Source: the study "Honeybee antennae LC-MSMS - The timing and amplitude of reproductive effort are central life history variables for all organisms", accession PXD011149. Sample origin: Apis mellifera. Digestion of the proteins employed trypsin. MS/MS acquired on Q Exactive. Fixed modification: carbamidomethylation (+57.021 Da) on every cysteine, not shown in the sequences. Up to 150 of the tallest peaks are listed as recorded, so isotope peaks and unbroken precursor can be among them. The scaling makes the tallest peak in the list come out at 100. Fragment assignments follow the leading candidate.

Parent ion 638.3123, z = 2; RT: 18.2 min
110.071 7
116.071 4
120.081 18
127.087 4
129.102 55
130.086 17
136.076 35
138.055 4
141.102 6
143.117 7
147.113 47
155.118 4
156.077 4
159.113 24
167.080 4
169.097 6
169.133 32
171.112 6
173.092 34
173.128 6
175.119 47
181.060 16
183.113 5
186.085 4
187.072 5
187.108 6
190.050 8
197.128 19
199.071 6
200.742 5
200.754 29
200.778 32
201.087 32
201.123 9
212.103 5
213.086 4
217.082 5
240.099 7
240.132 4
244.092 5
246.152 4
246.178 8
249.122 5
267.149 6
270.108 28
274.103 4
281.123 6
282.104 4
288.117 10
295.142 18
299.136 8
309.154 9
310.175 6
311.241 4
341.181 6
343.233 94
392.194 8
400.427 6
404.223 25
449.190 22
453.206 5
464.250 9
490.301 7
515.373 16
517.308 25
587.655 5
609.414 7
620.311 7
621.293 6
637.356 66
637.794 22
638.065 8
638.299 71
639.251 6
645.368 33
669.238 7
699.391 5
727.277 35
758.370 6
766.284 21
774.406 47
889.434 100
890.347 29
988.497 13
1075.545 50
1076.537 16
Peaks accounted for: 173.092 a2, 175.119 y1, 201.087 b2, 246.152 y2, 270.108 b3-H2O, 288.117 b3, 404.223 y4, 517.308 y5, 645.368 y6, 774.406 y7, 889.434 y8, 988.497 y9, 1075.545 y10
Match: AESVDEQLSAAR [0.99]
PTMs: none
Chemical formula: C51H86N16O22
Monoisotopic mass: 1274.6103 Da
Mass error: -0.2 ppm
Cleavages seen: 9 of 11
Source protein: Antifreeze protein Maxi (102654146, A0A7M7H625)
Location: 216-227
Precursor neutral mass: 1274.610 Da
Order not fixed by the main ion series: A1-E2, S9-A10